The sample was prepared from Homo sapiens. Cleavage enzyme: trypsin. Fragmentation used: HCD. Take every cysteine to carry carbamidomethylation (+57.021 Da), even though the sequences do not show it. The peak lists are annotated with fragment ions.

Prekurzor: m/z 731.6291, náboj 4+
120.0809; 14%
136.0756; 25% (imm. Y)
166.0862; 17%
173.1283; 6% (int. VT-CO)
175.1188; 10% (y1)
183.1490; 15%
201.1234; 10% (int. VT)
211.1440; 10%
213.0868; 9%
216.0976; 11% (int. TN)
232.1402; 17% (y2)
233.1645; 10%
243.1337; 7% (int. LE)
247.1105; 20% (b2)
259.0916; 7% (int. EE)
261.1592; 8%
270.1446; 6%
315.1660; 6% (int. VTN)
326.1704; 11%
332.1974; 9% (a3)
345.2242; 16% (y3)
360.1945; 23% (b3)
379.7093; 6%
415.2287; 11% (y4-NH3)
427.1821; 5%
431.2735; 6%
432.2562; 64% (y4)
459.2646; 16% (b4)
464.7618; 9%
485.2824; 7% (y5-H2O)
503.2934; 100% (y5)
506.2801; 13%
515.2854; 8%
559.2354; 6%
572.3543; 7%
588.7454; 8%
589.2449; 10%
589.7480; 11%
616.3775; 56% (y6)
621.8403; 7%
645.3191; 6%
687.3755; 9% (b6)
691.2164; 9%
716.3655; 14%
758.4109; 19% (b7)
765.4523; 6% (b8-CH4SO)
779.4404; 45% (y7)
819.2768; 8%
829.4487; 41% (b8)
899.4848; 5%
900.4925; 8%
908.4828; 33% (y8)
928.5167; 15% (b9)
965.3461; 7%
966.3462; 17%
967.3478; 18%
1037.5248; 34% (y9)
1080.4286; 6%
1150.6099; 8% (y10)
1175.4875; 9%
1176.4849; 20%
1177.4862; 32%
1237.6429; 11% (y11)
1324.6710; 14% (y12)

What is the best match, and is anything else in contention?
VM[+15.9949]LVIDAAVTNVEDLSSLEEYLASLGR
Certainty: confident, 99%

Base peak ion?
Assignment for m/z 503.2934: y5, i.e. the last 5 residues (ASLGR), charge 1+.